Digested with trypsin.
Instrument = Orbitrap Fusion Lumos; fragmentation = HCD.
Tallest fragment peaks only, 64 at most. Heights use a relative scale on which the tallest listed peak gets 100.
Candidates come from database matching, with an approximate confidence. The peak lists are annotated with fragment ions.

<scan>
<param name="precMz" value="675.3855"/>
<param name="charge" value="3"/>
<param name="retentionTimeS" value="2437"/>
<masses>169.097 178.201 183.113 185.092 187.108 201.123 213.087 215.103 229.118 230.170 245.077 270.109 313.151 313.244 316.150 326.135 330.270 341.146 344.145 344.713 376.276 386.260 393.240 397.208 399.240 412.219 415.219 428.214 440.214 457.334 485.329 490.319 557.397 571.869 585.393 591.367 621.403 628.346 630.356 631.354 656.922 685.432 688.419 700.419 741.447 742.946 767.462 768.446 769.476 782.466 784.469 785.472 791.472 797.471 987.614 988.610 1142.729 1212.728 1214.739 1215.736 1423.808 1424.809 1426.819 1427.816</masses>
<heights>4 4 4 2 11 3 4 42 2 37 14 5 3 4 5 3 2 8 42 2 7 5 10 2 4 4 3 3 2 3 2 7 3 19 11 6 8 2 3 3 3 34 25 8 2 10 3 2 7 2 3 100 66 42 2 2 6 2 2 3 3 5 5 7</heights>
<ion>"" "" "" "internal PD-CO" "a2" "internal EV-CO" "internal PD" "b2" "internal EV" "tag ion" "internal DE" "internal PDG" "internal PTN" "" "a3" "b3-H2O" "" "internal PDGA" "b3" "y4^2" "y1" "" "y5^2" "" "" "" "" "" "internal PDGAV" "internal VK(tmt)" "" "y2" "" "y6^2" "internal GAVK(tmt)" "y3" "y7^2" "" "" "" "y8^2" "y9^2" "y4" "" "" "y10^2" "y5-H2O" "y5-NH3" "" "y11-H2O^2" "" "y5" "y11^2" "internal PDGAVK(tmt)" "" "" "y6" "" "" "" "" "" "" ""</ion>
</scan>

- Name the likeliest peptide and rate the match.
  VDEVPDGAVK(tmt)PPTNK(tmt) (99%)

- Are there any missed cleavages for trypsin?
  No site was missed.